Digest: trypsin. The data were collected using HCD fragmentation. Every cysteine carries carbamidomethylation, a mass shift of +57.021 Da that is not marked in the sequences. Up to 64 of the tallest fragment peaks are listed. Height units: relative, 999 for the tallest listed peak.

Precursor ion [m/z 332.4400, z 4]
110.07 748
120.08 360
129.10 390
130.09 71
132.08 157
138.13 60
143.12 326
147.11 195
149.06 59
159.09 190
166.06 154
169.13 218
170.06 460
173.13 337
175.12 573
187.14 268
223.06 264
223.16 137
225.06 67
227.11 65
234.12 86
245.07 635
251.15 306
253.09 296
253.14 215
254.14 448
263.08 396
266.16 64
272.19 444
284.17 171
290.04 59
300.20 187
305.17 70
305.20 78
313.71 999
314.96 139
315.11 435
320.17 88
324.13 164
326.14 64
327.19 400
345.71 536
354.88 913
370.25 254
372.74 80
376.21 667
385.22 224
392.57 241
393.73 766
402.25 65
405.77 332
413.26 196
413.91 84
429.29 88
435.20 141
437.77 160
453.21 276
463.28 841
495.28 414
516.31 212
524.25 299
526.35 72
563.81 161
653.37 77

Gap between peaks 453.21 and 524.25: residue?
Gap of 71.04 observed, consistent with residue mass 71.04 for alanine (A).

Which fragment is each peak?
* 175.12 = y1 +R
* 272.19 = y4++ +IVR
* 345.71 = y5++ +M[Oxidation]
* 402.25 = y6++ +I
* 437.77 = y7++ +A
* 495.28 = y8++ +D
* 563.81 = y9++ +H
* 376.21 = y9+++
* 413.91 = y10+++ +L
* 453.21 = b4
* 227.11 = b4++
* 524.25 = b5 +A
* 413.26 = y3-NH3
* 526.35 = y4-NH3
* 313.71 = y5-CH4SO++
* 370.25 = y6-CH4SO++
* 393.73 = y6-NH3++
* 405.77 = y7-CH4SO++
* 463.28 = y8-CH4SO++
* 320.17 = b3-H2O
* 435.20 = b4-H2O
* 173.13 = a2
* 324.13 = internal HDA
* 110.07 = imm H

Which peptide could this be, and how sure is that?
SLHDAIM[Oxidation]IVRR
How sure: very high, 99%

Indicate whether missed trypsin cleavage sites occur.
Number missed: 1, directly after R10.

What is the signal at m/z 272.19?
The annotation at m/z 272.19 is y4++, which stands for the last 4 residues (IVRR), charge 2+.

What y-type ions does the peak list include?
y1, y4, y5, y6, y7, y8, y9 and y10.